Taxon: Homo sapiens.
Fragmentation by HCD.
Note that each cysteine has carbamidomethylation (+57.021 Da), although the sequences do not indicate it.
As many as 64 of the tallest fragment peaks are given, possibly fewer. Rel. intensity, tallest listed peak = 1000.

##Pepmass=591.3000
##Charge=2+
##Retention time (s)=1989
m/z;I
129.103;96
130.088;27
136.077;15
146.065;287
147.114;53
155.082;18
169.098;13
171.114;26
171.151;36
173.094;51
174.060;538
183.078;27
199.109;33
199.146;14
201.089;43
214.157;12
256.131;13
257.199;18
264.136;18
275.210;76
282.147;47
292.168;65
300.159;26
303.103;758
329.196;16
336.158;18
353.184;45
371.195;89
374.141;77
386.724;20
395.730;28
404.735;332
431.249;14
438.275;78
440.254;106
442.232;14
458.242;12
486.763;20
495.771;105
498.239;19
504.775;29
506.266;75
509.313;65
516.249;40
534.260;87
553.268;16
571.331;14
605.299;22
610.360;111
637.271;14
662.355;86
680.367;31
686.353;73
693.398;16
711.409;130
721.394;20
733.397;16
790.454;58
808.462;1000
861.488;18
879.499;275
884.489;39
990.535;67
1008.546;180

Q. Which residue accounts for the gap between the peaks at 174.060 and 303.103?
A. Peak-to-peak difference 129.043; matches glutamate (E), residue mass 129.043.

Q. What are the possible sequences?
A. (ac)-MEAPTTAYKK (confidence 0.99)

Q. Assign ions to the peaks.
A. y1-H2O+ 129.103, y1-NH3+ 130.088, Imm-Y 136.077, a1+ 146.065, y1+ 147.114, internal TA-H2O 155.082, internal AP 169.098, internal PT-CO 171.114, internal TA 173.094, b1+ 174.060, internal EA-H2O 183.078, internal PT 199.109, internal EA 201.089, y2-H2O+ 257.199, y2+ 275.210, internal PTT-H2O 282.147, internal YK 292.168, internal PTT 300.159, b2+ 303.103, internal TAY 336.158, internal APTT 371.195, b3+ 374.141, y7-H2O++ 395.730, y7++ 404.735, y8-H2O++ 431.249, y3+ 438.275, y8++ 440.254, y9-H2O++ 495.771, y9++ 504.775, y4+ 509.313, internal PTTAY 534.260, y5+ 610.360, internal PTTAYK 662.355, y6-H2O+ 693.398, y6+ 711.409, y7-H2O+ 790.454, y7+ 808.462, y8-H2O+ 861.488, y8+ 879.499, y9-H2O+ 990.535, y9+ 1008.546